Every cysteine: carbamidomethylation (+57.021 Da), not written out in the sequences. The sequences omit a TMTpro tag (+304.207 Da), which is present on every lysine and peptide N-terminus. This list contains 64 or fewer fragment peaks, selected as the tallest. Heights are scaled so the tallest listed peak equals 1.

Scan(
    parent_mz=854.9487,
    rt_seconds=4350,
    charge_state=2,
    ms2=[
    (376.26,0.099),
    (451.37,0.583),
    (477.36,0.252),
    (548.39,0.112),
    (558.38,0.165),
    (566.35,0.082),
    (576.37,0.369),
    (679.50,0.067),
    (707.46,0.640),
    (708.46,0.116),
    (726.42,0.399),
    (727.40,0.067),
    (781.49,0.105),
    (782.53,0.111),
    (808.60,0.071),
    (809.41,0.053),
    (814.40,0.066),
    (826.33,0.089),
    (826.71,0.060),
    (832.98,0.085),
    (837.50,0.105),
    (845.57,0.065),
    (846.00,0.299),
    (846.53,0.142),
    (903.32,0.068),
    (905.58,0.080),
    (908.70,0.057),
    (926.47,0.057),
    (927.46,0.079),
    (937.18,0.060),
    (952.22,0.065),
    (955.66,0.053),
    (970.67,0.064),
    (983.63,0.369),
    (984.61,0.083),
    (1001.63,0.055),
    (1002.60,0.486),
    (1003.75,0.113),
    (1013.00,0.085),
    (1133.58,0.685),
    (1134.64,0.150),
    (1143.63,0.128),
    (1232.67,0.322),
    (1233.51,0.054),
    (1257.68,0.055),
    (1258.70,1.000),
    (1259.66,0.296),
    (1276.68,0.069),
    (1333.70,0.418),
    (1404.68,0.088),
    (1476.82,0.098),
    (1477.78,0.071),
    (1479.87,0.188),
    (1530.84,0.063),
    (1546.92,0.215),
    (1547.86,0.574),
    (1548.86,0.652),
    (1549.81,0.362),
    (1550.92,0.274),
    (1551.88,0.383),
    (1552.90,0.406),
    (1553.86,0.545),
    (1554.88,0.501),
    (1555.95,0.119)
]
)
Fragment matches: {"1258.70": "b8+", "1133.58": "y6+", "707.46": "b4+", "451.37": "y1+", "1002.60": "y5+", "1333.70": "y8+", "726.42": "y3+", "983.63": "b6+", "576.37": "b3+", "1232.67": "y7+", "846.00": "precursor-H2O++", "1259.66": "b8+ 13C", "477.36": "b2+", "558.38": "b3-H2O+", "1134.64": "y6+ 13C", "1143.63": "b7+", "1003.75": "y5+ 13C", "548.39": "a3+ or y2-H2O+", "837.50": "y4-H2O+", "376.26": "b1+", "984.61": "b6+ 13C", "566.35": "y2+", "679.50": "a4+", "727.40": "y3+ 13C", "1233.51": "y7+ 13C", "955.66": "a6+"}
Sequences that fit:
1. ATVMFECDK - 0.99
Modified residues: only the fixed ones
Molecular formula: C62[13C]14H123N13[15N]4O22S2
Monoisotopic mass: 1707.8821 Da
Share of listed intensity explained: 54%
Backbone bonds with an ion: 7 of 8
Neutral mass: 1707.883 Da

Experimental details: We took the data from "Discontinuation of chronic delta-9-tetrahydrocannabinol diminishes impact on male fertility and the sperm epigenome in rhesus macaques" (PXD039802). The sample was taken from Macaca mulatta. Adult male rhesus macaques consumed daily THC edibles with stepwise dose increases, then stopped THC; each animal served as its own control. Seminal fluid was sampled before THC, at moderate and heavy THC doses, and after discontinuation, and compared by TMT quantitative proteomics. Sample details: run type: fraction series; material: seminal fluid; mixed conditions: pre-THC, moderate THC, heavy THC and post-discontinuation samples plus pooled reference. The proteins were cleaved with trypsin. Spectrometer: Orbitrap Fusion. MS2 resolution: low (0.5 m/z tolerance).